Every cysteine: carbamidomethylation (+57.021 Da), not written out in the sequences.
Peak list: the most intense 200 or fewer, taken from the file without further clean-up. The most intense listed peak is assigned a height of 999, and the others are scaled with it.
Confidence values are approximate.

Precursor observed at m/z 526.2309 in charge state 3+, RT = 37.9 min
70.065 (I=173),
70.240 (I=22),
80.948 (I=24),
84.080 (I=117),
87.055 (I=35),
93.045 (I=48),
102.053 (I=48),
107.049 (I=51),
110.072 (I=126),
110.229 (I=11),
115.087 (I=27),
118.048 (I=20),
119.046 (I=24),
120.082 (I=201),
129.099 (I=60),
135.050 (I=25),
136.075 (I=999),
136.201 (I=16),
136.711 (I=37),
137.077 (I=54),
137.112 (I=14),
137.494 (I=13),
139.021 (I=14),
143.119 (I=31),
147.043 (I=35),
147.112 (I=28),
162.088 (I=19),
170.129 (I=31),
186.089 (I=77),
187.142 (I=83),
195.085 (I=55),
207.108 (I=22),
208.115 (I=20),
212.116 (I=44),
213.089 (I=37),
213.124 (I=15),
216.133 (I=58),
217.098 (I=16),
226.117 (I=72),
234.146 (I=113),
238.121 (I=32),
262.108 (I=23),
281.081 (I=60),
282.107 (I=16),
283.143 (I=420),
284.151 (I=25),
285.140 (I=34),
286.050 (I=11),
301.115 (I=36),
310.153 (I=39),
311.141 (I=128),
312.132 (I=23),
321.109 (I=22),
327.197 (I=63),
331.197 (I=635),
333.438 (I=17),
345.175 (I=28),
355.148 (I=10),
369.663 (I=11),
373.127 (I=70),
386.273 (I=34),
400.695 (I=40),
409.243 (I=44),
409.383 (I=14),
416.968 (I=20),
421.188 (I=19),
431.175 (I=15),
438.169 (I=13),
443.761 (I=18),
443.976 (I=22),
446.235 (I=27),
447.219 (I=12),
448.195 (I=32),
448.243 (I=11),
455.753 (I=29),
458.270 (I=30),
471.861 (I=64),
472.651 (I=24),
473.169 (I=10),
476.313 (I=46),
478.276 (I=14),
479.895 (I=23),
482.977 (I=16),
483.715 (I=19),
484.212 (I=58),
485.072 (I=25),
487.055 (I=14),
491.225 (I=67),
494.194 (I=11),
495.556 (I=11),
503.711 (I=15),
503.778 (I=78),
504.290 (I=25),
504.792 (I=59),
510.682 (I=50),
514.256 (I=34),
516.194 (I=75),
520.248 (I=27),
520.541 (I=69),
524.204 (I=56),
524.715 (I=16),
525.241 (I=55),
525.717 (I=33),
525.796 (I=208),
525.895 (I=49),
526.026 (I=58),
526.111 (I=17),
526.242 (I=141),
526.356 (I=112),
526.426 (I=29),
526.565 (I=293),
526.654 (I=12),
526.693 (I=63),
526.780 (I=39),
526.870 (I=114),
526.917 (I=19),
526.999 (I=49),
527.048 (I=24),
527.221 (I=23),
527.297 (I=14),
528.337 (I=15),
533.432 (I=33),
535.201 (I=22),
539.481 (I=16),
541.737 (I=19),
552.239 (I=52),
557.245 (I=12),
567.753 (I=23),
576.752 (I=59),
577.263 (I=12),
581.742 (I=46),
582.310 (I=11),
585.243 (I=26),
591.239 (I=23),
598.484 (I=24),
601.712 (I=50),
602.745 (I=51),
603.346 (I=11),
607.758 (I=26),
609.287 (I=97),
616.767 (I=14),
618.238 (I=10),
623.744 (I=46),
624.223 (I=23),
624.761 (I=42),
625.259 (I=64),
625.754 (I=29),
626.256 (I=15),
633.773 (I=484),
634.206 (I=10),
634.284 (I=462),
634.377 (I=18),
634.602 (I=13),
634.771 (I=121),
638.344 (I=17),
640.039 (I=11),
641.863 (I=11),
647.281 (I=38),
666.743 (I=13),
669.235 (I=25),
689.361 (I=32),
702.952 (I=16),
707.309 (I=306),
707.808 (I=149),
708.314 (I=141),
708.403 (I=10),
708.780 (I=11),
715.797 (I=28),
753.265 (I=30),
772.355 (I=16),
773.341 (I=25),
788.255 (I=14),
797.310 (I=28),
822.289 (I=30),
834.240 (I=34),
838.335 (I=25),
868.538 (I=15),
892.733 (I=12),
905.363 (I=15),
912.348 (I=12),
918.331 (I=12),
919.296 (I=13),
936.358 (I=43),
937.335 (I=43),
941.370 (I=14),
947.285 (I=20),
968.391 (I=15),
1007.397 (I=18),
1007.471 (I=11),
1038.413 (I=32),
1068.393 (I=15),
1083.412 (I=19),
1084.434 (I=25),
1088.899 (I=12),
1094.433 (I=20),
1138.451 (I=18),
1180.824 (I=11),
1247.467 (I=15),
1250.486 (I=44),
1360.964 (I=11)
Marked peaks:
- 147.112: y(1)
- 234.146: y(2)
- 331.197: y(3)
- 609.287: y(5)
- 772.355: y(6)
- 483.715: y(8)(2+)
- 576.752: y(10)(2+)
- 633.773: y(11)(2+)
- 707.309: y(12)(2+)
- 311.141: b(2)
- 968.391: b(8)
- 623.744: b(10)(2+)
- 715.797: b(12)(2+)
- 216.133: y(2)-H2O
- 567.753: y(10)-H2O(2+)
- 624.761: y(11)-H2O(2+)
- 625.259: y(11)-NH3(2+)
- 283.143: a(2)
- 186.089: int NA
- 213.089: int DP
- 301.115: int NAD
- 70.065: imm P
- 84.080: imm K-NH3
- 87.055: imm N
- 110.072: imm H
- 120.082: imm F
- 136.075: imm Y
- 707.808: y(12)(2+)+i
- 708.314: y(12)(2+)+2i
ID: YFNADHGYYDPSK, 99%
Chemical formula: C73H93N17O23
Theoretical neutral mass: 1575.6630 Da
Mass error: +5.0 ppm
Backbone bonds with an ion: 9 of 12
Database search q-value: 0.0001
Species: Haloferax mediterranei
Measured neutral mass: 1575.671 Da
Order not fixed by the main ion series: A4-D5, H6-G7, Y9-D10

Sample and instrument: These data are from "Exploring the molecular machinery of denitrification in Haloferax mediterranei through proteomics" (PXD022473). Source species: Haloferax mediterranei ATCC 33500. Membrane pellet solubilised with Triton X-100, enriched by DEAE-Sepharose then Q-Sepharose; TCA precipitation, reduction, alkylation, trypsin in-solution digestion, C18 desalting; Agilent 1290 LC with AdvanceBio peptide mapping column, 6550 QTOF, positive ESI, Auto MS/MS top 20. Sample conditions: strain: R-4 (ATCC 33500); material: membrane fraction (detergent micelles); genotype: wild type; treatment: anaerobic with 50 mM nitrate (denitrifying); time: 6 days anaerobic incubation; medium: 20% salt water with 0.5% yeast extract; extract: Triton X-100 solubilised membrane proteins; method: reversed-phase peptide LC, positive ESI QTOF, Auto MS/MS. The protein sample was treated with trypsin for digestion. Fragmentation | CID.